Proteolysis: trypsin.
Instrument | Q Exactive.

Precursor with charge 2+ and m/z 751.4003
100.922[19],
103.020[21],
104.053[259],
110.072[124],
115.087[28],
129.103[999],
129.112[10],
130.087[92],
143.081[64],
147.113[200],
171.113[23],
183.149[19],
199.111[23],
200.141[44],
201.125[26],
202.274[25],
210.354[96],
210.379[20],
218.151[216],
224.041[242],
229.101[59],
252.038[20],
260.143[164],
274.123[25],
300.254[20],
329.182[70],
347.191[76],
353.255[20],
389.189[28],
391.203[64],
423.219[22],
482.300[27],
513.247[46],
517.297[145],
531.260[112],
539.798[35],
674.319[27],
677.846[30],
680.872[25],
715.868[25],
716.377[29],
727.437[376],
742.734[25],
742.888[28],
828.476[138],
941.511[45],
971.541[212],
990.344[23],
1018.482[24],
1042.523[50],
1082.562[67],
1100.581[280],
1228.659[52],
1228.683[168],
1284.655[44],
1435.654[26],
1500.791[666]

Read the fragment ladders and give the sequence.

Precursor m/z = 751.4003, charge = 2+, neutral mass = 1500.786 Da.

From a start of water plus a proton (19.018), the y ions read from the C-terminal end:
y1 147.113: +128.095 = K
y2 218.151: +71.038 = A
y3 347.191: +129.040 = E
y5 517.297: +170.106 = a gap, perhaps A + V, or G + L/I
y7 727.437: +210.140 = a gap, perhaps L/I + P
y8 828.476: +101.039 = T
y9 971.541: +143.065 = E(+14.02)
y10 1100.581: +129.040 = E
y11 1228.683: +128.102 = K
Going from the last y ion to the whole peptide (MH+): 273.11 = a gap, perhaps S + W

Series: b; read from: N-terminus; start: a proton (1.007):
b2 143.081: +142.074 = maybe A + A
b3 274.123: +131.042 = M
b5 531.260: +257.137 = a gap, perhaps E + K, or R + T
b6 674.319: +143.059 = E(+14.02)
b 1042.523: +368.204 = an unread stretch
b 1284.655: +242.132 = a gap, perhaps E + L/I, or K + N
Final b -> MH+ less water: 199.13 = a gap, perhaps A + K

From b 1042.523, y 517.297 and the neutral mass: 57.02 = G
From b 1042.523, y 347.191 and the neutral mass: 113.09 = L/I

From these steps alone: <gap 142.074>MKEE[+14.0157]T<gap 210.140>GLEAK. L = Leu or Ile.

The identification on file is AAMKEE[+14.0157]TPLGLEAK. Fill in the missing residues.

142.074 = AA (calculated 142.074)
210.140 = PL (calculated 210.137)
The peptide's calculated mass is 1500.786 Da.

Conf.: strong
Peak labels: y1-H2O at 129.103, y7 at 727.437, y10 at 1100.581, imm(M) at 104.053, y2 at 218.151, y9 at 971.541, y1 at 147.113, y11 at 1228.683, internal MK at 260.143, y5 at 517.297, y8 at 828.476, b5 at 531.260, y1-NH3 at 130.087, y3 at 347.191, y3-H2O at 329.182, y10-H2O at 1082.562, b2 at 143.081, b10 at 1042.523, b5-H2O at 513.247, y2-H2O at 200.141, b12 at 1284.655, precursor-NH3++ at 742.888, a2 at 115.087, b6 at 674.319, y2-NH3 at 201.125, b3 at 274.123, internal LG at 171.113